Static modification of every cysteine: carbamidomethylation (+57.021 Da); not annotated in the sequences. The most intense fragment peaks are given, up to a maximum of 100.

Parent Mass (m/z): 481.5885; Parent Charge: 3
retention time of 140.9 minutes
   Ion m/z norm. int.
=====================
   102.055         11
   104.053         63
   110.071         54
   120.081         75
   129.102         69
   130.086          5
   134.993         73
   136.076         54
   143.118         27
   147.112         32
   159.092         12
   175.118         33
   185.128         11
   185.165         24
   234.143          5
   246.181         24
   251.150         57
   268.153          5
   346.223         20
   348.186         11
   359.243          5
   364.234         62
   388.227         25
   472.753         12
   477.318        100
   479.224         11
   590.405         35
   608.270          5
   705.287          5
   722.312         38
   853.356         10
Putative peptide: HLLIIMNEMNSK
Match probability: 99%
Also possible: none in contention
Modifications: none; Monoisotopic mass: 1441.7421 Da; Share of listed intensity explained: 61%; Cleavages seen: 10 of 11; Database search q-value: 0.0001; Protein match: Uncharacterized protein (PP_5737, A0A140FWU0); Protein positions: 69-80; Neutral mass: 1441.744 Da; Order taken from the database: H1-L2
Ions assigned: y1 +K (147.112); y2 +S (234.143); y3 +N (348.186); y4 +M (479.224); y5 +E (608.270); y6 +N (722.312); y7 +M (853.356); b2 +HL (251.150); b3 +L (364.234); b4 +I (477.318); b5 +I (590.405); y1-H2O (129.102); y1-NH3 (130.086); y6-NH3 (705.287); b3-H2O (346.223); Imm-E (102.055); Imm-M (104.053); Imm-H (110.071)

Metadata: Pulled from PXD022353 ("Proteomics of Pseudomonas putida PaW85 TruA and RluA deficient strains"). Material from Pseudomonas putida KT2440 was analysed. Conditions of this sample: strain: PaW85 (KT2440 isogenic); material: whole cells; genotype: truA deletion; medium: M9 glucose + casamino acids; time: mid-log phase. The proteins had been digested by trypsin. MS instrument: LTQ Orbitrap XL.